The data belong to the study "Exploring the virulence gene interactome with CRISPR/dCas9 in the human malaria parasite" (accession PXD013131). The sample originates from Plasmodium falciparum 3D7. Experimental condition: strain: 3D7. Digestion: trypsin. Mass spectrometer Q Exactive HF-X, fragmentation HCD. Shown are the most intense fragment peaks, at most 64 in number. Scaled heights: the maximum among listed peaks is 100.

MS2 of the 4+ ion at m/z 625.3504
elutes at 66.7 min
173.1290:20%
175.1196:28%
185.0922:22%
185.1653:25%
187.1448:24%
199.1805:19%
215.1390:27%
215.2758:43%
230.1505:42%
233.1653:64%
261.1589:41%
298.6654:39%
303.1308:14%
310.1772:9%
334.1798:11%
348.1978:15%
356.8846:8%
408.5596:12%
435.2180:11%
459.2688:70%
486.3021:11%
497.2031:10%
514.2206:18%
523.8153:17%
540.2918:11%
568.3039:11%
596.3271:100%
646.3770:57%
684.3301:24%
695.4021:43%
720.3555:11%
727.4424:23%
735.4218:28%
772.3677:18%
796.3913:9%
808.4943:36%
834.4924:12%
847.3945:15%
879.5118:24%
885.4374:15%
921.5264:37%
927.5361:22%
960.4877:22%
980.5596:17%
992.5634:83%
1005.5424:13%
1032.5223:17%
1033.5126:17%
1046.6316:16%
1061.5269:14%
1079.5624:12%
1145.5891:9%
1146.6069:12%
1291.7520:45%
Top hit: QTTSNIGYLTKPTLTALVHGLNR [strong]
PTMs: none
Monoisotopic mass: 2497.3653 Da
Mass error: +2.9 ppm
Matched intensity: 51%
Bonds covered: 9 of 22
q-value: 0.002
Protein: 26S proteasome regulatory subunit RPN11, putative (PF3D7_1368100, Q8ID28)
Position in protein: 178-200
Species: Plasmodium falciparum
Precursor neutral mass: 2497.372 Da
Peaks accounted for: y1 = 175.1196 | y4 = 459.2688 | y5 = 596.3271 | y5^2+ = 298.6654 | y6 = 695.4021 | y6^2+ = 348.1978 | y7 = 808.4943 | y8 = 879.5118 | y9 = 980.5596 | y12 = 1291.7520 | y12^2+ = 646.3770 | y17^2+ = 927.5361 | b5-H2O = 514.2206 | b7-H2O = 684.3301 | b8-H2O = 847.3945 | b9-H2O = 960.4877 | b10-H2O = 1061.5269 | int LT-CO = 187.1448 | int LT = 215.1390 | int TK = 230.1505 | int TSN = 303.1308